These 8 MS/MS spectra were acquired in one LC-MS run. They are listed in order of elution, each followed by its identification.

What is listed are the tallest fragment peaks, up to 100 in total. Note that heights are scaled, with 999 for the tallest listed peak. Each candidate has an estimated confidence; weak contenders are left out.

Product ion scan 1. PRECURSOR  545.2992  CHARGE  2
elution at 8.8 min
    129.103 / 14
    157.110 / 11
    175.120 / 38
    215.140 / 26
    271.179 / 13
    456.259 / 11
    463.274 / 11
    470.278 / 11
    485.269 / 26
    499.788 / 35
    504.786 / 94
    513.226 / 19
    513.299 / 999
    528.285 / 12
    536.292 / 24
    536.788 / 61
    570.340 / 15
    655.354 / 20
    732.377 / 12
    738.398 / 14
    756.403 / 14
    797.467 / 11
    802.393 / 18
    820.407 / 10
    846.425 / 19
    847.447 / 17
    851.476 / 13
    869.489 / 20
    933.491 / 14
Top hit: RIGEGAAM[+15.9949]IR
Est. probability: 90%
Mods: oxidation on M8; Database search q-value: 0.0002; Species: Acididesulfobacillus acetoxydans
Interpreted peaks: y1 175.120, y8 820.407, y9 933.491, b4 456.259, b7 655.354, b8 802.393, y1-H2O 157.110, y2-NH3 271.179, y6-CH4SO 570.340, y8-CH4SO 756.403, y9-CH4SO 869.489, b8-CH4SO 738.398, b9-CH4SO 851.476, p-CH4SO^2 513.299, p-H2O^2 536.292, p-NH3^2 536.788

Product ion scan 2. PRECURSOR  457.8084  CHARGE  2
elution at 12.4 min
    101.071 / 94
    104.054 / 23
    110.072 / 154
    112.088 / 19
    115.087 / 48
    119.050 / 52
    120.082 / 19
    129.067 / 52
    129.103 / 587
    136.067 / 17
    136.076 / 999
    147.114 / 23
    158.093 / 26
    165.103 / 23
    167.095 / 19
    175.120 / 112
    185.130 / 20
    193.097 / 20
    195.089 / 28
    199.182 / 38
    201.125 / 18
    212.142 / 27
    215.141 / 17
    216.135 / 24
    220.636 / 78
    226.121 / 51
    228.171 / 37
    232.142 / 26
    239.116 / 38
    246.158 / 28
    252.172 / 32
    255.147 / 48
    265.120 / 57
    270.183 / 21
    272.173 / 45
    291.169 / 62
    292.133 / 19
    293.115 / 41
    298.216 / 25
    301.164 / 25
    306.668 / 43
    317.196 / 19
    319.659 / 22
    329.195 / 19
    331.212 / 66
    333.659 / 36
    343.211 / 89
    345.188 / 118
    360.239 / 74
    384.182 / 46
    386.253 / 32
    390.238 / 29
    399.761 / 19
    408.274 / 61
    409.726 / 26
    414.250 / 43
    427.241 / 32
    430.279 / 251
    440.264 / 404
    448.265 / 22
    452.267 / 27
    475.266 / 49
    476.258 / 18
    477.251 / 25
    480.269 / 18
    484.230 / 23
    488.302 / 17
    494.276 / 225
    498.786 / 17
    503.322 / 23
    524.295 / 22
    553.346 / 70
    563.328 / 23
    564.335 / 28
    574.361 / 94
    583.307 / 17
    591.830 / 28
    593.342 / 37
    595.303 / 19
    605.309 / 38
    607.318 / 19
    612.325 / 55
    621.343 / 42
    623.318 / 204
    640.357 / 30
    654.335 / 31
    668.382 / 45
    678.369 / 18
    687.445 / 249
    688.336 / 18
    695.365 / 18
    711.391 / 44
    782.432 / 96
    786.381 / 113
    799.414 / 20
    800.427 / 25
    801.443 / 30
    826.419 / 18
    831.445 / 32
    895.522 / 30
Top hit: VKLAIVSGK
Est. probability: 90%
Mods: none; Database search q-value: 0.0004; Species: Acididesulfobacillus acetoxydans
Interpreted peaks: y1 147.114, y3 291.169, y4 390.238, y5 503.322, y6 574.361, y7 687.445, y8^2 408.274, b2 228.171, y1-H2O 129.103, y8-NH3^2 399.761
Probable second peptide in the scan: RSTIYPQM[+15.9949]VGHTIAVHDGRK, charge 5, m/z 457.24; its peaks: b3 345.188, y3 360.239, y4 475.266, y5 612.325, b5 621.343, y6 711.391, y7 782.432, y8 895.522

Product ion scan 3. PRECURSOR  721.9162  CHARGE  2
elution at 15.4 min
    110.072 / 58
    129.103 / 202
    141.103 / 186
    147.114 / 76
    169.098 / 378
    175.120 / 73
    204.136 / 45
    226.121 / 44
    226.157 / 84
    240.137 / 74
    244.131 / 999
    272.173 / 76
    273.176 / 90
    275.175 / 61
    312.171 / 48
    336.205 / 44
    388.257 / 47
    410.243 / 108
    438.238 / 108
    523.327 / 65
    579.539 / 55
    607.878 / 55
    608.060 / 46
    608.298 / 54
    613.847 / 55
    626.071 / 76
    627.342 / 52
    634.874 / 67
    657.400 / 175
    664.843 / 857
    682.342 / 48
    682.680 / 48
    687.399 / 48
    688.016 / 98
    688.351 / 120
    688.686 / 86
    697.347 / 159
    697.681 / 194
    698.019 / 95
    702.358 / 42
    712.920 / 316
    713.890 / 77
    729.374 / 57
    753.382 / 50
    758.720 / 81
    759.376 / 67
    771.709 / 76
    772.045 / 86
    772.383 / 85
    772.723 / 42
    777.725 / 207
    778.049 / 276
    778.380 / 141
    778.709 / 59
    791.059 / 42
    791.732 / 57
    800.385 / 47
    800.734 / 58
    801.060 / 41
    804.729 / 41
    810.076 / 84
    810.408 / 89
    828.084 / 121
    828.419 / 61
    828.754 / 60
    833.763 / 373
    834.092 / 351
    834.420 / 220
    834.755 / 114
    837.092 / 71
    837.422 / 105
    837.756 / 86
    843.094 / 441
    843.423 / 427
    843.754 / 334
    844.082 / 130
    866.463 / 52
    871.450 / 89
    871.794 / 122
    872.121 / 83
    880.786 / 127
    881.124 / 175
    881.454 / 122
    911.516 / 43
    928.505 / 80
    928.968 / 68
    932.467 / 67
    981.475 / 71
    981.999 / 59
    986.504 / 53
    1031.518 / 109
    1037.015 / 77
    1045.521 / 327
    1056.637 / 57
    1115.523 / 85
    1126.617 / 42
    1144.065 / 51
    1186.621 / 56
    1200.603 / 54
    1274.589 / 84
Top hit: EKEKQLALDLAGK
Est. probability: 90%
Mods: none; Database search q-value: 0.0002; Species: Acididesulfobacillus acetoxydans
Interpreted peaks: y1 147.114, y2 204.136, y3 275.175, y4 388.257, y7 687.399, y10 1056.637, y12^2 657.400, y1-H2O 129.103, y9-NH3 911.516, b2-H2O 240.137, p-H2O^2 712.920

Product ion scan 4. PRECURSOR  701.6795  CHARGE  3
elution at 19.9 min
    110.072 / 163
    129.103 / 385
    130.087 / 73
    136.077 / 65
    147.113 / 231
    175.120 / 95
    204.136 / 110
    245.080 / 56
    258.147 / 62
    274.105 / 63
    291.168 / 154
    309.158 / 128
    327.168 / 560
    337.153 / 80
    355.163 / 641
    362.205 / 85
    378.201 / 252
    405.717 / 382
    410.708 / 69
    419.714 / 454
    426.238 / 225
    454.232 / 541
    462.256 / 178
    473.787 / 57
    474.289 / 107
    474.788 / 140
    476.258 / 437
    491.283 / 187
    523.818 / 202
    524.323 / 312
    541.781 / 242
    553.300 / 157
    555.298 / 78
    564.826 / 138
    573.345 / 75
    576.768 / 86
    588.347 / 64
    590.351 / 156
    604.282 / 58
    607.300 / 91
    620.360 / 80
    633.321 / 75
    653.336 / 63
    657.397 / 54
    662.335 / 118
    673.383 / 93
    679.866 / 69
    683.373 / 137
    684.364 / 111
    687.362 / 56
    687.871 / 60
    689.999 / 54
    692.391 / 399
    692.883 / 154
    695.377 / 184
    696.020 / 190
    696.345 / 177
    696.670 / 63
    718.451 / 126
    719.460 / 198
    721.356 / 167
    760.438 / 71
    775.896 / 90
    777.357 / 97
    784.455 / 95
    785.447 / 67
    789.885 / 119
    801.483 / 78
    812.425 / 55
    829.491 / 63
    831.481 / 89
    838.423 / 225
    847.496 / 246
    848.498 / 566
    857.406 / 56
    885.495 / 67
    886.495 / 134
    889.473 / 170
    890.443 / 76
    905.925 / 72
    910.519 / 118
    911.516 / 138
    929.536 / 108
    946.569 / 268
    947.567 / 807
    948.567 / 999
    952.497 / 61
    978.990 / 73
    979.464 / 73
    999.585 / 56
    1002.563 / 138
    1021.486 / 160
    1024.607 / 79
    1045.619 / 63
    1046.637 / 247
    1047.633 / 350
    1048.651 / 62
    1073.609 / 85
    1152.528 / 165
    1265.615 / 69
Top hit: SGIGRETHLMMLDHYSQK
Est. probability: 99%
Mods: none; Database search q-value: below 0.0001; Species: Acididesulfobacillus acetoxydans
Interpreted peaks: y1 147.113, y3 362.205, y5 662.335, y6 777.357, y7 890.443, y8 1021.486, y9 1152.528, y9^2 576.768, y10 1265.615, b3 258.147, b8 838.423, b8^2 419.714, b9^2 476.258, b10^2 541.781, b11^2 607.300, b13^2 721.356, b14^2 789.885, y1-H2O 129.103, y1-NH3 130.087, b8-H2O^2 410.708, b16-H2O^2 905.925, H immonium 110.072, Y immonium 136.077

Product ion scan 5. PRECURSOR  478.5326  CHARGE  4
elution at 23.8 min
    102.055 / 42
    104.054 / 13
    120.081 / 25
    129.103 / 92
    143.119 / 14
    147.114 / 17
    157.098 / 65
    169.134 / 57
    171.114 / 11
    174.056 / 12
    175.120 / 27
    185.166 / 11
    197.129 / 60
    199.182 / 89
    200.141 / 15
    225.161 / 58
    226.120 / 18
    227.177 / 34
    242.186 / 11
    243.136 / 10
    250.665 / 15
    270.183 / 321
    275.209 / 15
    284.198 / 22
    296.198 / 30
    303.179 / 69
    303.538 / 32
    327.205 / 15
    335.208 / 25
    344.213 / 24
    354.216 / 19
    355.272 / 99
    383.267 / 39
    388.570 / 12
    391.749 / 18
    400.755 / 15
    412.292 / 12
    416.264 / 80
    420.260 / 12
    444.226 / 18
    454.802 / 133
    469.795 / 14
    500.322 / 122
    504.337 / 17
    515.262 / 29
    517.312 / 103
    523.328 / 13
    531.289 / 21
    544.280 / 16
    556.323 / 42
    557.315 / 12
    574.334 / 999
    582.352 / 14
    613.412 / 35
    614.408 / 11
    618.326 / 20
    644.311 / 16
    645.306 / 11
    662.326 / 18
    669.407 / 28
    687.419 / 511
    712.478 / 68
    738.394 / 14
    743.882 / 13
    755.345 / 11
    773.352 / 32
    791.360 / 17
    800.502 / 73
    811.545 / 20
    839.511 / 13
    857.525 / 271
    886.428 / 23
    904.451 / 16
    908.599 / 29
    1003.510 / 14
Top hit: EGKFAEEIVPVVIPQKK
Est. probability: 99%
Mods: none; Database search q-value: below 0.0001; Species: Acididesulfobacillus acetoxydans
Interpreted peaks: y1 147.114, y2 275.209, y4 500.322, y4^2 250.665, y5 613.412, y6 712.478, y7 811.545, y8 908.599, y8^2 454.802, y8^3 303.538, y9^2 504.337, b6 662.326, b7 791.360, b8 904.451, b9 1003.510, y1-H2O 129.103, b4-H2O 444.226, b5-H2O 515.262, b6-H2O 644.311, b7-H2O 773.352, b8-H2O 886.428, a1 102.055, F immonium 120.081
Probable second peptide in the scan: VGLIGTLGAR, charge 2, m/z 478.80; its peaks: b2 157.098, y1 175.120, b3 270.183, y3 303.179, b4 383.267, y4 416.264, y5 517.312, y6 574.334, y7 687.419, y8 800.502, y9 857.525

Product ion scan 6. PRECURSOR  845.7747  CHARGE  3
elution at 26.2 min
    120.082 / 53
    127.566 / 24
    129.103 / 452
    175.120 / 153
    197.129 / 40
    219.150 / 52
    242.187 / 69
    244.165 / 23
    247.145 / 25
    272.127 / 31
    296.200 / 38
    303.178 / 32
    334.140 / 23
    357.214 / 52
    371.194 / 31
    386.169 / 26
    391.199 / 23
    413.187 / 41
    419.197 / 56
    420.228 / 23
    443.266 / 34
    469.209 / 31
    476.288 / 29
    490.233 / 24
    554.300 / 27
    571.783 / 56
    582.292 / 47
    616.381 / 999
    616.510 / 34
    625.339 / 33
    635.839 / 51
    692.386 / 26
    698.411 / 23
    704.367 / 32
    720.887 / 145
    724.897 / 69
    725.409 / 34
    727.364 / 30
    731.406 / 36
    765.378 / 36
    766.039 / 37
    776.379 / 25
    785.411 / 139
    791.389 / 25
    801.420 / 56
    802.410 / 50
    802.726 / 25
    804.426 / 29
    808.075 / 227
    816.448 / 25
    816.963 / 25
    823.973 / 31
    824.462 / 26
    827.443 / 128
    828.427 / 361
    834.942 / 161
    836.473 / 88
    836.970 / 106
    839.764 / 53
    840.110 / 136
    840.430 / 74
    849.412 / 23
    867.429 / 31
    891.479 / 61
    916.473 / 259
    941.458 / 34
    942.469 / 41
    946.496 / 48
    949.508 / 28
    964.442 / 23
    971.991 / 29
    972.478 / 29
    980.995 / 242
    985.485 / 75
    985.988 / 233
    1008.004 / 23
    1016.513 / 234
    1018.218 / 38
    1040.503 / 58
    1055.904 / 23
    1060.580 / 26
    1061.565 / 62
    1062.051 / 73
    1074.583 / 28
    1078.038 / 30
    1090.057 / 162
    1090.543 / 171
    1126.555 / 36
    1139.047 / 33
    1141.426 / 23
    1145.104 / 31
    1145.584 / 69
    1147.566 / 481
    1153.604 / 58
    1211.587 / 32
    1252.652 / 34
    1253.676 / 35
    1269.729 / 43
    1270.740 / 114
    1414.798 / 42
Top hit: IKDFAEYVEGLKPEEAQREAGR
Est. probability: 99%
Mods: none; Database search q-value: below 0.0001; Species: Acididesulfobacillus acetoxydans
Interpreted peaks: y1 175.120, y3 303.178, y8 916.473, y10^2 571.783, y11^2 635.839, y12^2 692.386, y13^2 720.887, y14^2 785.411, y15^2 834.942, y17^2 980.995, y18^2 1016.513, y19^2 1090.057, y20^2 1147.566, y20^3 765.378, y21^3 808.075, b2 242.187, b3 357.214, b6 704.367, b7 867.429, y11-H2O 1252.652, y17-H2O^2 971.991, y17-NH3^2 972.478, y18-NH3^2 1008.004, y20-NH3^2 1139.047, b7-H2O 849.412, b14-H2O^2 801.420, p-H2O^3 839.764, int(DFA) 334.140, int(KDF) 391.199, F immonium 120.082

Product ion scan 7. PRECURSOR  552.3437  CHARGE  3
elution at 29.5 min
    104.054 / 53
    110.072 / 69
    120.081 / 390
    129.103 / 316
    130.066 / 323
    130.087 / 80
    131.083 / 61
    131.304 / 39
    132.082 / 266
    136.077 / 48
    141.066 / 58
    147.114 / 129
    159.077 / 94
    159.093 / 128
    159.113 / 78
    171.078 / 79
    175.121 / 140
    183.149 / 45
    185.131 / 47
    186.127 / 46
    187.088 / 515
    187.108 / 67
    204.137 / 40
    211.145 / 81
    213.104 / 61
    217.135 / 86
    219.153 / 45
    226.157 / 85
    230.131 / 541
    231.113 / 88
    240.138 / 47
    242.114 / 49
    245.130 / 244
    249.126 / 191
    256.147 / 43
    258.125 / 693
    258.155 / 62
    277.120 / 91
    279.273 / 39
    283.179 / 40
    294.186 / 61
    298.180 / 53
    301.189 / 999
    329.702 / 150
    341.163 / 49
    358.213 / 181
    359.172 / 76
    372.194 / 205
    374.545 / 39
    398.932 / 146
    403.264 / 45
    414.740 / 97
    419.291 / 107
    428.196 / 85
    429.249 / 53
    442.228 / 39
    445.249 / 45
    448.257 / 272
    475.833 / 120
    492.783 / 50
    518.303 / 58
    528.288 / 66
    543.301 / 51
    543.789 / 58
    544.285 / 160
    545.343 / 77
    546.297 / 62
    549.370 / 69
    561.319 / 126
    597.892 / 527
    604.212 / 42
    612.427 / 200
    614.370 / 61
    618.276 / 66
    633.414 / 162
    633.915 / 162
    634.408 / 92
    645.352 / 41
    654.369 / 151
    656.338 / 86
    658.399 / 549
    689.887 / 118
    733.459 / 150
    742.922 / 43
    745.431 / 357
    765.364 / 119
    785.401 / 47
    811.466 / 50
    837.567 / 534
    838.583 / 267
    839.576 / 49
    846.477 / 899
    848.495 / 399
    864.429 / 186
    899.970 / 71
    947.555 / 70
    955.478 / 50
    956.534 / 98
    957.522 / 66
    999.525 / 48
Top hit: EFLAPFLPKPLVKR
Est. probability: 99%
Mods: none; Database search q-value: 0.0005; Species: Acididesulfobacillus acetoxydans
Interpreted peaks: y1 175.121, y5 612.427, y7 837.567, y7^2 419.291, y8^2 475.833, y9^2 549.370, y10^2 597.892, y11^2 633.414, b2 277.120, b3-H2O 372.194, a2 249.126, F immonium 120.081, y11^2 13C 633.915
Probable second peptide in the scan: AWTSPLFPGK, charge 2, m/z 552.30; its peaks: y1 147.114, y2 204.137, b2 258.125, y3 301.189, b3 359.172, y4 448.257, y6 658.399, y7 745.431, y8 846.477

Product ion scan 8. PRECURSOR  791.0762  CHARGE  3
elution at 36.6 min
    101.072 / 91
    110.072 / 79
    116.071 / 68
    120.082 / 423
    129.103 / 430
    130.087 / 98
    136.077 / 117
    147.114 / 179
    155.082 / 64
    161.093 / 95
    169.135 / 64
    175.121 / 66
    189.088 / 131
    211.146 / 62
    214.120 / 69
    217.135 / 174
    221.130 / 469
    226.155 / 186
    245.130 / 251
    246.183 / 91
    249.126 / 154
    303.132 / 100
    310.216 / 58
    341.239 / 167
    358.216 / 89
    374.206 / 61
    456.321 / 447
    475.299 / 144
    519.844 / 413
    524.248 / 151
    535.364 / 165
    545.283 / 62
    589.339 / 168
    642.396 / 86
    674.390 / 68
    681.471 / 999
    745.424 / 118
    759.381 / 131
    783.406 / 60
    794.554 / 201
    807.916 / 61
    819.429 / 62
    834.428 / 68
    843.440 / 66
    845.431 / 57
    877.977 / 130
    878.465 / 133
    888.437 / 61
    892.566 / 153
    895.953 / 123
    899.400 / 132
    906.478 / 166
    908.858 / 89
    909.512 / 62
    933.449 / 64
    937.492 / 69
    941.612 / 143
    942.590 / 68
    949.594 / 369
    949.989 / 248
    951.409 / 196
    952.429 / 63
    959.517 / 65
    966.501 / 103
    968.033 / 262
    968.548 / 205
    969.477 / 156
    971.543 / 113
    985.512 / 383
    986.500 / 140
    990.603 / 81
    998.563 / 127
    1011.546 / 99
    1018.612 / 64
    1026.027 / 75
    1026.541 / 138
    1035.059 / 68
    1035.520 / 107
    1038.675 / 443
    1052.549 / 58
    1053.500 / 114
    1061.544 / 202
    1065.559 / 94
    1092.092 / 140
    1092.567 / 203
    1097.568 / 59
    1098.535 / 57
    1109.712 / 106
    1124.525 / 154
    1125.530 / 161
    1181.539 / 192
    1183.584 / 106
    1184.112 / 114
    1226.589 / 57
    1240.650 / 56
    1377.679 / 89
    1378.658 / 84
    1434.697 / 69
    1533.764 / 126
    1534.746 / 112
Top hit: STGGVASGPVSFMKVFNSATEAVK
Est. probability: 90%
Mods: none; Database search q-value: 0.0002; Species: Acididesulfobacillus acetoxydans
Interpreted peaks: y1 147.114, y2 246.183, y8 819.429, y9 966.501, y10 1065.559, y16^2 877.977, y17^2 906.478, y18^2 949.989, y19^2 985.512, y20^2 1035.059, b2 189.088, b4 303.132, y1-H2O 129.103, y1-NH3 130.087, y20-NH3^2 1026.541, a2 161.093, F immonium 120.082
Probable second peptide in the scan: TFSTPHGGGGPGAGPVGVKEFLAPFLPKPLVK, charge 4, m/z 790.69; its peaks: b2 249.126, y4 456.321, y6 681.471, y7 794.554, y9 1038.675, y10 1109.712, b13 1124.525, b14 1181.539, b18 1533.764

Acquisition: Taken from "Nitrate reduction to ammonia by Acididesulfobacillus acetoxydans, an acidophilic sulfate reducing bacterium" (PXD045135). Sample species: Acididesulfobacillus acetoxydans. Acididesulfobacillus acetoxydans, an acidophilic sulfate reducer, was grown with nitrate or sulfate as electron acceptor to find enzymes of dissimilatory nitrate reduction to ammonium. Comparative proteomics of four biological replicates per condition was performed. Sample details: strain: DSM 29876; material: cells; medium: anoxic basal medium with glycerol and yeast extract; time: mid-exponential phase; treatment: sulfate as electron acceptor (20 mM sulfate). Digested with trypsin. The measurements used Orbitrap Exploris 480 as the mass spectrometer and HCD for fragmentation.